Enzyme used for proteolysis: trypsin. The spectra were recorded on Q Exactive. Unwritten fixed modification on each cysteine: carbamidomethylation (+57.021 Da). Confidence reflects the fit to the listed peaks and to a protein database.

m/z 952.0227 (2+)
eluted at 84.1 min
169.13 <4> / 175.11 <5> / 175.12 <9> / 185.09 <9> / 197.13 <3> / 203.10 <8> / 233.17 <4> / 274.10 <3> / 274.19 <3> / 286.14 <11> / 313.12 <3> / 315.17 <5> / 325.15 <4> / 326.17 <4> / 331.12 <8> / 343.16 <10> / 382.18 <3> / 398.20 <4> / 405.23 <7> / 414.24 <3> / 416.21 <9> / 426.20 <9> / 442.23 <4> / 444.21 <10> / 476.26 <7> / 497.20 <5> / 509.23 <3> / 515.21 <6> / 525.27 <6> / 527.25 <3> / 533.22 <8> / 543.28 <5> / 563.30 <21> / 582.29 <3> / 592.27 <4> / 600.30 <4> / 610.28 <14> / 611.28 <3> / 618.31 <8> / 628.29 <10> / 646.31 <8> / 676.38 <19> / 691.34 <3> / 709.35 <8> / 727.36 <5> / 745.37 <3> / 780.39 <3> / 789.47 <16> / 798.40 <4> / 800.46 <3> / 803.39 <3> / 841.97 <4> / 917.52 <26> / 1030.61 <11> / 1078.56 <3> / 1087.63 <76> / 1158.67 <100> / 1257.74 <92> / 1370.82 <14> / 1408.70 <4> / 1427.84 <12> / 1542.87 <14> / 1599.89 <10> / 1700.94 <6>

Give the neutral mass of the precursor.
1902.031 Da, where the mass equals 2 times (m/z − 1.00728).

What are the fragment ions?
y1 +R = 175.12; y2 +V = 274.19; y3 +M = 405.23; y4 +A = 476.26; y5 +S = 563.30; y6 +L = 676.38; y7 +I = 789.47; y8 +Q = 917.52; y9 +L = 1030.61; y10 +G = 1087.63; y11 +A = 1158.67; y12 +V = 1257.74; y13 +I = 1370.82; y14 +G = 1427.84; y15 +D = 1542.87; y16 +G = 1599.89; y16^2 = 800.46; y17 +T = 1700.94; b2 +TT = 203.10; b6 = 533.22; b7 +I = 646.31; b8 +V = 745.37; y17-H2O^2 = 841.97; b2-H2O = 185.09; b3-H2O = 286.14; b4-H2O = 343.16; b6-H2O = 515.21; b7-H2O = 628.29; b8-H2O = 727.36; b9-H2O = 798.40; a2 = 175.11; a7 = 618.31; internal-TGD = 274.10; internal-TGDG = 331.12

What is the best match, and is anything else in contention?
TTTGDGIVAGLQILSAMVR
Estimated probability: 99%

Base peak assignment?
m/z 1158.67 = y11; the last 11 residues (AGLQILSAMVR), charge 1+.

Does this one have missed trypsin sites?
No.

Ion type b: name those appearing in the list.
b2, b6, b7 and b8.